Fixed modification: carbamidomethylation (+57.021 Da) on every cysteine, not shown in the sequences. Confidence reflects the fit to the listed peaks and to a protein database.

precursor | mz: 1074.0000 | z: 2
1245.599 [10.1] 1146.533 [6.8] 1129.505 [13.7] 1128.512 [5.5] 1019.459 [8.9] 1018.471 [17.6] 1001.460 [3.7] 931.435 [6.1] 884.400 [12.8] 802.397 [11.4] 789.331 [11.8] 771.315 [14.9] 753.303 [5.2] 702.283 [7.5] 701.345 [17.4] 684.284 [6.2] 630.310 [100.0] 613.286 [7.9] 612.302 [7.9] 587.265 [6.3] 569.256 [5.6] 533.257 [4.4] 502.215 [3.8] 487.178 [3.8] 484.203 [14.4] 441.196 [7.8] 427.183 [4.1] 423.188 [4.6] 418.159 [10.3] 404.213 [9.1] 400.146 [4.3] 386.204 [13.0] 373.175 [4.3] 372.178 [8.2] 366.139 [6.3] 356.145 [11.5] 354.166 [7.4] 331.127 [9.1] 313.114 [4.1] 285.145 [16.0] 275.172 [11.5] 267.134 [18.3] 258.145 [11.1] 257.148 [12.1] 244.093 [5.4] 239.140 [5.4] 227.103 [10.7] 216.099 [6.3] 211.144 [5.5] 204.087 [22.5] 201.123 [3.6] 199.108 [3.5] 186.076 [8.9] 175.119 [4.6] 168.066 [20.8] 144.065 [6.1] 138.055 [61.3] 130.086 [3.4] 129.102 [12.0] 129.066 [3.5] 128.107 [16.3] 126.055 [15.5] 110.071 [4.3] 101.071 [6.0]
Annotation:
275.172 y2
404.213 y3
533.257 y4
630.310 y5
701.345 y6
802.397 y7
931.435 y8
1018.471 y9
1146.533 y10
1245.599 y11
285.145 b2
372.178 b3
587.265 b5
702.283 b6
789.331 b7
1001.460 b9
129.102 y1-H2O
130.086 y1-NH3
258.145 y2-NH3
386.204 y3-H2O
612.302 y5-H2O
613.286 y5-NH3
1128.512 y10-H2O
1129.505 y10-NH3
267.134 b2-H2O
354.166 b3-H2O
441.196 b4-H2O
569.256 b5-H2O
684.284 b6-H2O
771.315 b7-H2O
884.400 b8-H2O
128.107 a1
257.148 a2
199.108 int. PE-CO
201.123 int. SL
216.099 int. SQ
227.103 int. PE
244.093 int. QD
313.114 int. SQD-H2O
331.127 int. SQD
356.145 int. PEE
418.159 int. SSQD
427.183 int. APEE
484.203 int. PEEQ
101.071 imm Q
Possible identities: {"[+42.0106]-LESSQDSLVQSETAPEEQK": "very high"}
Share of listed intensity explained: 72%; Source protein: Leucine-rich repeat-containing protein 37B (LRRC37B, Q96QE4); Residues: 495-513; Protein's organism: Homo sapiens; Neutral mass: 2145.985 Da

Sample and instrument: Sample species: Homo sapiens. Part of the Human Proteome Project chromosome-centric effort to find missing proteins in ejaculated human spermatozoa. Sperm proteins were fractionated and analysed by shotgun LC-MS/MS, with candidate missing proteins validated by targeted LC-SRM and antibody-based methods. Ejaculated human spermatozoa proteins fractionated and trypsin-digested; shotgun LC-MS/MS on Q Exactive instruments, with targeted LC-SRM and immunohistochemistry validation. The digest was prepared with trypsin. Fragmentation used: HCD.